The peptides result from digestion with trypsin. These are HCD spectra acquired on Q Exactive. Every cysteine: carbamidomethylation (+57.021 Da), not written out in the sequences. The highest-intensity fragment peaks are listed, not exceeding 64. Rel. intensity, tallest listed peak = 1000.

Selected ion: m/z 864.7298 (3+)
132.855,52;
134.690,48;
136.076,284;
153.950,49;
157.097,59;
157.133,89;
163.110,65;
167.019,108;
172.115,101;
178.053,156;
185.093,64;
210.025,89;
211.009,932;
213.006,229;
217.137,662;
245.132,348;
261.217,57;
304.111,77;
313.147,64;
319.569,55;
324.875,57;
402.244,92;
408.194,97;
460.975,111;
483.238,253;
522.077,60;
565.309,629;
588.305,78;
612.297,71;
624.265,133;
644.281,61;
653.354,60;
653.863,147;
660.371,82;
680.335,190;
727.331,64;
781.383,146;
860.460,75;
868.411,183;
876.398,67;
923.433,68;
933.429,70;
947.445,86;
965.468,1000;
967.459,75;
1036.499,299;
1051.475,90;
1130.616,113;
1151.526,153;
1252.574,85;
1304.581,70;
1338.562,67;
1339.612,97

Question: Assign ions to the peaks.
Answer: 402.244 = y3 +LNR; 565.309 = y4 +Y; 680.335 = y5 +N[+0.9840]; 781.383 = y6 +T; 868.411 = y7 +S; 965.468 = y8 +P; 483.238 = y8++; 1036.499 = y9 +A; 1151.526 = y10 +D; 1252.574 = y11 +T; 1339.612 = y12 +S; 245.132 = b2 +MI; 408.194 = b3 +Y; 624.265 = b5 +TD; 1051.475 = b10; 947.445 = y8-H2O; 217.137 = a2; 157.097 = PS-CO internal; 185.093 = PS internal; 304.111 = STD internal; 136.076 = Y immonium

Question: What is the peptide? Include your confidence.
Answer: MIYTDPTTGATTSTDAPSTN[+0.9840]YLNR
Certainty: near certain

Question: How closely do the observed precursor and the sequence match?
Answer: The deviation from the calculated m/z of 864.7305 is -0.8 ppm.

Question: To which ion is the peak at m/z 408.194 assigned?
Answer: m/z 408.194 = b3; the first 3 residues (MIY), charge 1+.

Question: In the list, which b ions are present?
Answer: b2, b3, b5 and b10.